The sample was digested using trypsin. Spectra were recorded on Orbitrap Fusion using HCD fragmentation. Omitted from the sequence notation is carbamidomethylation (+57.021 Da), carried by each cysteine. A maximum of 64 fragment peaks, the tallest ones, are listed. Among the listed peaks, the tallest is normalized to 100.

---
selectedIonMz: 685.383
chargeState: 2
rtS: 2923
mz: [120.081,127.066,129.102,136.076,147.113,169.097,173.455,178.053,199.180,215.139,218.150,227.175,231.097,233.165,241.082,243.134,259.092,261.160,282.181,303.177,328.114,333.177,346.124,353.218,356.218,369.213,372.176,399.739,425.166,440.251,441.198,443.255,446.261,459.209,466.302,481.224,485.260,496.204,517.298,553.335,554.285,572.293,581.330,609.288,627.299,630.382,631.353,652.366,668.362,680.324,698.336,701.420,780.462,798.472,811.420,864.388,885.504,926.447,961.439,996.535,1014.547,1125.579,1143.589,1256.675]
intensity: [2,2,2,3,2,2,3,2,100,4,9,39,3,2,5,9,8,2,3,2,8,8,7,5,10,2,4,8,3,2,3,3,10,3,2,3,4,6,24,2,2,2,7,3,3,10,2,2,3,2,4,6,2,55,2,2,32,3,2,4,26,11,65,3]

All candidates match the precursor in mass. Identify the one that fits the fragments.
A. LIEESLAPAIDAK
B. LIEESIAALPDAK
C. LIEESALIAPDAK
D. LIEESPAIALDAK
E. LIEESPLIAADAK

LIEESPAIALDAK, candidate D. Matched b and y ions: 16 for A, 14 for B, 14 for C, 18 for D and 15 for E.

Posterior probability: 99%
Explained peaks:
199.180 → a2+
1143.589 → y11+
798.472 → y8+
227.175 → b2+
885.504 → y9+
1014.547 → y10+
517.298 → y5+
1125.579 → y11-H2O+
630.382 → y6+
446.261 → y4+
356.218 → b3+
243.134 → internal-IE
218.150 → y2+
399.739 → y8++
333.177 → y3+
259.092 → internal-EE
328.114 → internal-EES-H2O
346.124 → internal-EES
581.330 → internal-PAIALD
701.420 → y7+
241.082 → internal-EE-H2O
353.218 → internal-PAIA
485.260 → b4+
996.535 → y10-H2O+
215.139 → internal-IE-CO
372.176 → internal-IEE
282.181 → internal-PAI
231.097 → internal-EE-CO
459.209 → internal-IEES
1256.675 → y12+
443.255 → y9++
572.293 → b5+
466.302 → internal-PAIAL
147.113 → y1+
169.097 → internal-PA
129.102 → y1-H2O+
369.213 → internal-SPAI
780.462 → y8-H2O+
554.285 → b5-H2O+